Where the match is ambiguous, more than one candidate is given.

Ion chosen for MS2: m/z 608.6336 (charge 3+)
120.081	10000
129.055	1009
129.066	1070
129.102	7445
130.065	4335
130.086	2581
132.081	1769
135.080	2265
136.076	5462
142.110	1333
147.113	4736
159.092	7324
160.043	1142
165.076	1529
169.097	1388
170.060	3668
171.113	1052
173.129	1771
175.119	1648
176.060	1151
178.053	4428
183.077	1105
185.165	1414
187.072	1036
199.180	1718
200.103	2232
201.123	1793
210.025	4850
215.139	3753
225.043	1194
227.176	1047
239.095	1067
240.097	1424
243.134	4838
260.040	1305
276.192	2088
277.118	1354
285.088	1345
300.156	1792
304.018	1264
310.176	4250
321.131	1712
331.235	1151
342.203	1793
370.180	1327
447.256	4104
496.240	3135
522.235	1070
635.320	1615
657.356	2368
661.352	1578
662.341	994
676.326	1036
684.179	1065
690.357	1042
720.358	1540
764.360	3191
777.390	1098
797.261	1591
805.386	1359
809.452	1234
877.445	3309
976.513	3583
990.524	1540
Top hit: WDLSKFEEQGASDLAK
Assignment confidence: probable
Competing matches: none found
Modified residues: none
Elemental formula: C81H122N20O28
Monoisotopic mass: 1822.8737 Da
Intensity explained: 26%
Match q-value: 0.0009
Taxon: Homo sapiens
Peak assignments: {"147.113": "y1", "331.235": "y3", "661.352": "y7", "777.390": "b6", "129.102": "y1-H2O", "130.086": "y1-NH3", "201.123": "y2-NH3", "300.156": "DLA internal", "120.081": "imm F", "159.092": "imm W"}

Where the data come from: Derived from Homo sapiens. Experimental condition: material: oocyte (single cell); time: metaphase II; treatment: in vivo maturation. The protease used was trypsin. How were the spectra acquired? On Q Exactive HF, using HCD.